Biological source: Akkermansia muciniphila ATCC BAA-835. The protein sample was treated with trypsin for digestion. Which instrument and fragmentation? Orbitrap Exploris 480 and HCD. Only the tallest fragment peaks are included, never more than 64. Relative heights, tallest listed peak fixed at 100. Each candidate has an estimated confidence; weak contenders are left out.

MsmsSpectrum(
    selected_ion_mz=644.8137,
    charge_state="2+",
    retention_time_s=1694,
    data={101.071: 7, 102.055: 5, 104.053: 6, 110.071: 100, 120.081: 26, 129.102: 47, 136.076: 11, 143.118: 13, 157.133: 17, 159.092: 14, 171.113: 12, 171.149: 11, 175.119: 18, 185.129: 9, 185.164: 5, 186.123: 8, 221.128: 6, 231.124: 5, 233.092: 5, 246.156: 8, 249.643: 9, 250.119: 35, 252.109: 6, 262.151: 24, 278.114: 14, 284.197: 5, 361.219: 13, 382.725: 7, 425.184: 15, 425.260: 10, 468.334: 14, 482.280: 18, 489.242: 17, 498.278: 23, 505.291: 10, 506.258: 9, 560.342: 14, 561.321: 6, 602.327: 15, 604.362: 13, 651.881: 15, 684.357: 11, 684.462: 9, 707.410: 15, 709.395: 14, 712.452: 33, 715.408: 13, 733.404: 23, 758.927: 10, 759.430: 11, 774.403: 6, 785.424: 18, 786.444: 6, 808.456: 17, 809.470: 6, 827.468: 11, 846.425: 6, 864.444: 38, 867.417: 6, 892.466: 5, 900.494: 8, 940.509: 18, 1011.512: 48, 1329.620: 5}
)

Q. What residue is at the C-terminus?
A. R, that is, arginine.

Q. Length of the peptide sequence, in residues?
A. A total of 10 residues.

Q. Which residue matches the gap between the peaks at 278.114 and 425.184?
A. Observed difference: 147.070. Matching residue: phenylalanine (F). Residue mass: 147.068.

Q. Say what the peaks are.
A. y1 +R (175.119), y4 +AKM (505.291), y5 +V (604.362), y6 +E (733.404), y7 +M (864.444), y8 +F (1011.512), y8^2 (506.258), b2 +NY (278.114), b3 +F (425.184), a2 (250.119), imm E (102.055), imm M (104.053), imm F (120.081), imm Y (136.076)

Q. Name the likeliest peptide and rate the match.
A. NYFMEVAKMR
Posterior probability: 99%
Other contenders: none

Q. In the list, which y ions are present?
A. y1, y4, y5, y6, y7 and y8.

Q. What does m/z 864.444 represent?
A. m/z 864.444 is identified as y7, representing the last 7 residues (MEVAKMR), charge 1+.

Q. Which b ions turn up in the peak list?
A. b2 and b3.